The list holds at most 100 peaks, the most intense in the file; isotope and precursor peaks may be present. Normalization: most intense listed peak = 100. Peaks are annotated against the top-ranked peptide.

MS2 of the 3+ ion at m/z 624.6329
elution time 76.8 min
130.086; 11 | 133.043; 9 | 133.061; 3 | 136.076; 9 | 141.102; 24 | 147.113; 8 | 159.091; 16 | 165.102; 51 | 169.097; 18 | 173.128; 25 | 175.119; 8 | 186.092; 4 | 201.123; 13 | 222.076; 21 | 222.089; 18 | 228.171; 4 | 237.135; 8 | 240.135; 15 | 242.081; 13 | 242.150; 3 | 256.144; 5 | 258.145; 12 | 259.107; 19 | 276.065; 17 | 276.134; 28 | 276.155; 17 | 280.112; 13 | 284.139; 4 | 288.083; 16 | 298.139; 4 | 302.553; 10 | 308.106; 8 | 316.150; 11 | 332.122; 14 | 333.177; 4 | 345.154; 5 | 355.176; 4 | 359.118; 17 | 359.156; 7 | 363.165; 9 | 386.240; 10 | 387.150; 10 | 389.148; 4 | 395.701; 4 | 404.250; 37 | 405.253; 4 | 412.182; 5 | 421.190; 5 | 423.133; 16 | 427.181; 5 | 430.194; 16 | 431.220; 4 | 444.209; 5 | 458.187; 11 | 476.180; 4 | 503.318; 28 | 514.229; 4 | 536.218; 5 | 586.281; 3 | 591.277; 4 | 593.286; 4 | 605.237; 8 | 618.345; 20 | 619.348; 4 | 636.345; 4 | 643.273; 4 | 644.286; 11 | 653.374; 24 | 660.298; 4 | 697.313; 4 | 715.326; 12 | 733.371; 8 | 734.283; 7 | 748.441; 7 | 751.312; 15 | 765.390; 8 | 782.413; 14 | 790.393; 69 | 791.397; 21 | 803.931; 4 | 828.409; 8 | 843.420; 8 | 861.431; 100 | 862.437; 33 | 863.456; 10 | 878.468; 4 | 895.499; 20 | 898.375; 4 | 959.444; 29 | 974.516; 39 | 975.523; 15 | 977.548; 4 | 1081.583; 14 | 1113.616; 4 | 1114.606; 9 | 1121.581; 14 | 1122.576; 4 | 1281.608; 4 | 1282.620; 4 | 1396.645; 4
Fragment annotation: 861.43: y8, 790.39: y7, 974.52: y9, 404.25: y3, 862.44: y8 M+1, 276.13: b2, 503.32: y4, 173.13: internal SL-CO, 791.40: y7 M+1, 618.35: y5, 259.11: b2-NH3, 359.12: internal AGDD, 276.16: y2, 276.07: internal DC[Carbamidomethyl], 288.08: internal GDD, 423.13: internal DC[Carbamidomethyl]F, 975.52: y9 M+1, 751.31: b6, 1121.58: y10, 201.12: internal SL, 280.11: internal C[Carbamidomethyl]F-CO, 258.15: y2-H2O, 130.09: y1-NH3, 316.15: internal SLD, 387.15: internal GDDV, 386.24: y3-H2O, 133.04: Imm-C(cam), 363.17: b3, 843.42: y8-H2O, 733.37: y6, 147.11: y1, 308.11: internal C[Carbamidomethyl]F, 734.28: b6-NH3, 345.15: b3-H2O, 444.21: internal QSLD, 536.22: internal LDC[Carbamidomethyl]F, 421.19: internal C[Carbamidomethyl]FL, 405.25: y3 M+1, 431.22: y8^2, 1122.58: y10 M+1, 395.70: y7^2, 298.14: internal SLD-H2O, 591.28: b5, 228.17: internal VK, 1281.61: y11, 619.35: y5 M+1, 1282.62: y11 M+1, 1396.65: y12, 389.15: internal LDC[Carbamidomethyl], 476.18: internal SLDC[Carbamidomethyl], 898.38: b7, 242.15: internal LAG
Peptide matches:
#1 FQSLDC[Carbamidomethyl]FLAGDDVKEK (very high)
Modifications: carbamidomethylation on C6 | Share of listed intensity explained: 60% | Bonds covered: 14 of 15

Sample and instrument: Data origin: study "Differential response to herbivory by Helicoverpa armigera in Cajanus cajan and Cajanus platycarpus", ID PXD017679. Organism: Cajanus cajan. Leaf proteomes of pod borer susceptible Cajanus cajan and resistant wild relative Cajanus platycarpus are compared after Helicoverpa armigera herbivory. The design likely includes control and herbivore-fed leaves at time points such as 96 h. Sample details: material: leaf. Proteolytic enzyme: trypsin. Run on Q Exactive HF.